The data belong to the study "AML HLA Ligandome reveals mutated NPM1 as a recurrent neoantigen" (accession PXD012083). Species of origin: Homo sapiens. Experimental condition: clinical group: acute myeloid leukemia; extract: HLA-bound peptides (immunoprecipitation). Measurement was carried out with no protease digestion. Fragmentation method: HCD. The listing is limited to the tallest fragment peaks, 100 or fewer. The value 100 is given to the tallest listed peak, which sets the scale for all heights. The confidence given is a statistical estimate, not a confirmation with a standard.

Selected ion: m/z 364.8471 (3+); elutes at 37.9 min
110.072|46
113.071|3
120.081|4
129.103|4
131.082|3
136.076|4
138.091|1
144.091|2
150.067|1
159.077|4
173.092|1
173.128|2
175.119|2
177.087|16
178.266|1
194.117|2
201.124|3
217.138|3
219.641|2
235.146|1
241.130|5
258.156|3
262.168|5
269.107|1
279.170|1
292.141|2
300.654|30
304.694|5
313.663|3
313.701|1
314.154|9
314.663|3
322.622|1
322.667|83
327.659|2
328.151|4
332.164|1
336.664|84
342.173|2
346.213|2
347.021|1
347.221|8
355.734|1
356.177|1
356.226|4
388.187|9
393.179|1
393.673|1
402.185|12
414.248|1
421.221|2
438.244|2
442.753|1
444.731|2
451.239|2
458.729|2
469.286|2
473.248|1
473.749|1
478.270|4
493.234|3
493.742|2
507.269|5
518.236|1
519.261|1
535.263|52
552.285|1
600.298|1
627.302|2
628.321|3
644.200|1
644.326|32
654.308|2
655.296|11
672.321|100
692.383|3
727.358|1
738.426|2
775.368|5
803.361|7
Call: TRYNHMLSA
Confidence: 99%
Intensity explained: 65%
Backbone bonds with an ion: 6 of 8
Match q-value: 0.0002
Protein match: Condensin complex subunit 1 (NCAPD2, Q15021)
Residues: 232-240
Organism: Homo sapiens
Peak annotations: {"177.087": "y2 +SA", "258.156": "b2 +TR", "421.221": "b3 +Y", "535.263": "b4 +N", "672.321": "b5 +H", "336.664": "b5²⁺", "803.361": "b6 +M", "402.185": "b6²⁺", "458.729": "b7²⁺ +L", "159.077": "y2-H2O", "241.130": "b2-NH3", "518.236": "b4-NH3", "654.308": "b5-H2O", "655.296": "b5-NH3", "327.659": "b5-H2O²⁺", "328.151": "b5-NH3²⁺", "393.179": "b6-H2O²⁺", "393.673": "b6-NH3²⁺", "493.234": "b8-H2O²⁺", "507.269": "a4", "644.326": "a5", "775.368": "a6", "173.128": "internal-LS-CO", "201.124": "internal-LS", "269.107": "internal-HM", "314.154": "internal-MLS-H2O", "332.164": "internal-MLS", "110.072": "imm(H)", "136.076": "imm(Y)"}